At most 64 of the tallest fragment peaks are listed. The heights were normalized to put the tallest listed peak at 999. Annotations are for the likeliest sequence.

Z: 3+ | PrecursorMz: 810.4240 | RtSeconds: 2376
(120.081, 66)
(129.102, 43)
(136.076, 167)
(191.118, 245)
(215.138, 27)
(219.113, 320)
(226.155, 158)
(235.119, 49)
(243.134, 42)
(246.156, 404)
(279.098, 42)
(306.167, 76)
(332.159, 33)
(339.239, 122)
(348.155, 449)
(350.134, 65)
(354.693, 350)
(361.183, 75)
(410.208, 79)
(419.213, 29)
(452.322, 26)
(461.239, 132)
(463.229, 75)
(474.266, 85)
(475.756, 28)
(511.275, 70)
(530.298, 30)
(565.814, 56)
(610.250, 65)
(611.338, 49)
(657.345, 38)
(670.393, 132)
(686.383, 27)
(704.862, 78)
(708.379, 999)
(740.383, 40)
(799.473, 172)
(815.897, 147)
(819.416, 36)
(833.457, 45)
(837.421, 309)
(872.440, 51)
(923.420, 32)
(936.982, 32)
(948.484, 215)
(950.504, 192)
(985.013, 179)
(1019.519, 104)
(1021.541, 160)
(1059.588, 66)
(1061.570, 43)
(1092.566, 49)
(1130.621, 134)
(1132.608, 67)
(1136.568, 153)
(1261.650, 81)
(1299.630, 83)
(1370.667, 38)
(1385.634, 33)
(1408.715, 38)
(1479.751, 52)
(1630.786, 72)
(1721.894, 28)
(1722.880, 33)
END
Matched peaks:
* 120.081 = F immonium
* 136.076 = Y immonium
* 191.118 = a2
* 215.138 = internal EL-CO
* 219.113 = b2
* 226.155 = internal PK
* 235.119 = internal PH
* 243.134 = internal EL
* 246.156 = y2
* 279.098 = internal YD
* 306.167 = y5^2
* 332.159 = internal PYA
* 339.239 = internal LPK
* 348.155 = b3
* 350.134 = internal AYD
* 354.693 = y6^2
* 361.183 = y3
* 410.208 = y7-H2O^2
* 419.213 = y7^2
* 452.322 = internal LPKL
* 461.239 = b4
* 463.229 = internal PHID
* 474.266 = y4
* 475.756 = y8^2
* 511.275 = y9^2
* 530.298 = b9^2
* 565.814 = b10^2
* 610.250 = internal PYAYD
* 670.393 = internal PKLPYA
* 686.383 = b6
* 704.862 = b12^2
* 708.379 = y6
* 740.383 = b13^2
* 799.473 = b7
* 815.897 = y14^2
* 819.416 = y7-H2O
* 837.421 = y7
* 872.440 = y15^2
* 950.504 = y8
* 985.013 = y17^2
* 1021.541 = y9
* 1059.588 = b9
* 1130.621 = b10
* 1136.568 = y10
* 1299.630 = y11
* 1370.667 = y12
* 1408.715 = b12
* 1479.751 = b13
* 1630.786 = y14
Top candidate: AFELPKLPYAYDALEPHIDAR (99%)
PTMs: none | Elemental formula: C114H169N27O32 | Calculated monoisotopic mass: 2428.2427 Da | Mass error: +3.1 ppm | Explained intensity: 88% | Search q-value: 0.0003 | Observed mass: 2428.250 Da | Specificity: one end was not made by the enzyme | Order taken from the database: A1-F2, P5-K6, P8-Y9, A20-R21

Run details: Species listed for the study: Cellulophaga lytica and Pseudosulfitobacter pseudonitzschiae. Sample conditions: material: cells from agar colonies; medium: RMAR agar (1.2% agar). Peptides were generated by digestion with trypsin. The instrument was Orbitrap Exploris 480, and the fragmentation method was HCD.